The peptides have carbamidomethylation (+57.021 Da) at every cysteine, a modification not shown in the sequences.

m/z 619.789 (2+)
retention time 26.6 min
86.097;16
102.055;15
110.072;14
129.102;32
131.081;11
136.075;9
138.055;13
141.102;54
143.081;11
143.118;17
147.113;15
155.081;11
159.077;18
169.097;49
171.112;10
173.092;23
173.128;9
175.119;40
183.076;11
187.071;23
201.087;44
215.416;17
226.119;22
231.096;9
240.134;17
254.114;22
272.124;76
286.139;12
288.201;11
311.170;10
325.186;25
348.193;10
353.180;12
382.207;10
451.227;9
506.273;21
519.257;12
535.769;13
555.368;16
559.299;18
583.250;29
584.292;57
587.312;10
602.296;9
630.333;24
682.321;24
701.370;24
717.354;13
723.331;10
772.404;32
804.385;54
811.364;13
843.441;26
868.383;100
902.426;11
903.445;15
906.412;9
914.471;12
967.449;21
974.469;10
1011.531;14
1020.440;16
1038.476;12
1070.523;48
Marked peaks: 175.12 [y1 +R], 583.25 [y5], 682.32 [y6 +V], 811.36 [y7 +E], 868.38 [y8 +G], 967.45 [y9 +V], 201.09 [b2 +EA], 272.12 [b3 +A], 804.39 [y8-64], 183.08 [b2-18], 254.11 [b3-18], 353.18 [b4-18], 102.06 [a1], 173.09 [a2], 286.14 [int(VGE)]
Peptide call: EAAVGEVSM[Oxidation]SSR - 0.99
Molecular formula: C48H83N15O21S; Explained intensity: 36%; Cleavages seen: 7 of 11; Measured neutral mass: 1237.563 Da; Order not fixed by the main ion series: E1-A2, S8-S11

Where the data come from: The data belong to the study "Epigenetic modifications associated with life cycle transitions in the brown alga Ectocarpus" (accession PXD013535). Taxonomy: Ectocarpus siliculosus. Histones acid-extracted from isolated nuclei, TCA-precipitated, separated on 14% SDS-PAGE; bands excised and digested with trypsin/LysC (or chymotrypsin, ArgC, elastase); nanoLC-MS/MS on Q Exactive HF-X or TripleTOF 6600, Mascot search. Experimental condition: strain: Ec32; material: histones from isolated nuclei; extract: acid-extracted histones, SDS-PAGE gel band, protease digest. Proteolysis was carried out with trypsin. The spectra come from Q Exactive HF-X, and fragmentation was by HCD.